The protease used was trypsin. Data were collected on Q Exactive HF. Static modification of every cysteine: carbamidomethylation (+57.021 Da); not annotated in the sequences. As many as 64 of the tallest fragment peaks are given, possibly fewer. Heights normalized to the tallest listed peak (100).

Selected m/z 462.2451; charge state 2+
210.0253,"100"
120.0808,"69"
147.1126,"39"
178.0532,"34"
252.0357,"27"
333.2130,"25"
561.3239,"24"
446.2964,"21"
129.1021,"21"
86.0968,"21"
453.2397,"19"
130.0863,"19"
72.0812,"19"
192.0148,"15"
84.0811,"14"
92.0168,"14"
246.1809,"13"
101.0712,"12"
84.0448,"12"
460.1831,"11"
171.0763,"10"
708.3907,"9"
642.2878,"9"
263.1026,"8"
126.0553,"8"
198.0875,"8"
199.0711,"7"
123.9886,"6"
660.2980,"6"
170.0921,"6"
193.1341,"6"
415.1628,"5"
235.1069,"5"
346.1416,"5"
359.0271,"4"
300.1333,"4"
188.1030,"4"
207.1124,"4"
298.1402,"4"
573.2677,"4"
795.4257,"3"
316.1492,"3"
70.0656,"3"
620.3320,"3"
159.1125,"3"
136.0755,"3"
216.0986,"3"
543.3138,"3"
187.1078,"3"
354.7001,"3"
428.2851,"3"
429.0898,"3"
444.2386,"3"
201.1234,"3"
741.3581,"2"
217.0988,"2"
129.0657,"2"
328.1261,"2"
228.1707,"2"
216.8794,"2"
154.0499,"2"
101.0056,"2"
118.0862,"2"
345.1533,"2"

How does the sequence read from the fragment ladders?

With a charge of 2+, the precursor at m/z 462.2451 amounts to 922.476 Da as a neutral molecule.

Reading the y ions from the C-terminus, with water plus a proton (19.018) as the start:
y1 147.1126: +128.0948 = K
y2 246.1809: +99.0683 = V
y3 333.2130: +87.0321 = S
y4 446.2964: +113.0834 = L/I
y5 561.3239: +115.0275 = D
y6 708.3907: +147.0668 = F
y7 795.4257: +87.0350 = S
MH+ - last y ion: 128.06 = Q

Calculated mass 922.476 Da; matched peptide QSFDLSVK. Telling L from I takes more than these masses.

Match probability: 99%
Fragment annotation: 147.1126: y1, 246.1809: y2, 333.2130: y3, 446.2964: y4, 561.3239: y5, 708.3907: y6, 354.7001: y6²⁺, 795.4257: y7, 216.0986: b2, 129.1021: y1-H2O, 130.0863: y1-NH3, 228.1707: y2-H2O, 428.2851: y4-H2O, 543.3138: y5-H2O, 198.0875: b2-H2O, 199.0711: b2-NH3, 345.1533: b3-H2O, 346.1416: b3-NH3, 460.1831: b4-H2O, 573.2677: b5-H2O, 660.2980: b6-H2O, 101.0712: a1, 188.1030: a2, 453.2397: p-H2O²⁺, 159.1125: int. SV-CO, 187.1078: int. SV, 201.1234: int. LS, 207.1124: int. SF-CO, 217.0988: int. SF-H2O, 235.1069: int. SF, 263.1026: int. FD, 298.1402: int. DLS-H2O, 316.1492: int. DLS, 72.0812: V immonium, 84.0448: Q-NH3 immonium, 84.0811: K-NH3 immonium, 86.0968: L/I immonium, 120.0808: F immonium